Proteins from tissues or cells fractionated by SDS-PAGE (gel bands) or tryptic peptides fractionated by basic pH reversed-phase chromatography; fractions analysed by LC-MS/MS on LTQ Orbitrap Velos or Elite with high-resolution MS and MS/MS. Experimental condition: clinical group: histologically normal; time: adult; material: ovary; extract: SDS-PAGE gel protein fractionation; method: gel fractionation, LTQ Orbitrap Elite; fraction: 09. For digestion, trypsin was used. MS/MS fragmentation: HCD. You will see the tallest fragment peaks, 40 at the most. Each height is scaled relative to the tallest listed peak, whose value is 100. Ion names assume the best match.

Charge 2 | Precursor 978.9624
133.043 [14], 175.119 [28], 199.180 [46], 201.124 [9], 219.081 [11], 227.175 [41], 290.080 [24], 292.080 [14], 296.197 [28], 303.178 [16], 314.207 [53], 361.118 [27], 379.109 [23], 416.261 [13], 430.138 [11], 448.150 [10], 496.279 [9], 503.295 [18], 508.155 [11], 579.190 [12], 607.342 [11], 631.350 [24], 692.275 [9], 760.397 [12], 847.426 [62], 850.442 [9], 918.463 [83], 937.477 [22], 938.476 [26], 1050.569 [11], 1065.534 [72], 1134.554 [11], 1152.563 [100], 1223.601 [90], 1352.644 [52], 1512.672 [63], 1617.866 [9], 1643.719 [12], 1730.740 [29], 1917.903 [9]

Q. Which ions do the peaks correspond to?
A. 175.119 y1 +R | 303.178 y2 +Q | 416.261 y3 +I | 503.295 y4 +S | 631.350 y5 +Q | 760.397 y6 +E | 847.426 y7 +S | 918.463 y8 +A | 1065.534 y9 +F | 1152.563 y10 +S | 1223.601 y11 +A | 1352.644 y12 +E | 1512.672 y13 +C[+57.0215] | 1643.719 y14 +M | 1730.740 y15 +S | 227.175 b2 +LL | 314.207 b3 +S | 1134.554 y10-H2O | 296.197 b3-H2O | 199.180 a2 | 201.124 internal LS | 219.081 internal SM | 290.080 internal C[+57.0215]E | 292.080 internal MC[+57.0215] | 361.118 internal C[+57.0215]EA | 379.109 internal SMC[+57.0215] | 448.150 internal C[+57.0215]EAS | 508.155 internal SMC[+57.0215]E | 133.043 immonium C(cam)

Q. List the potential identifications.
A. LLSMC[+57.0215]EASFASEQSIQR, 99%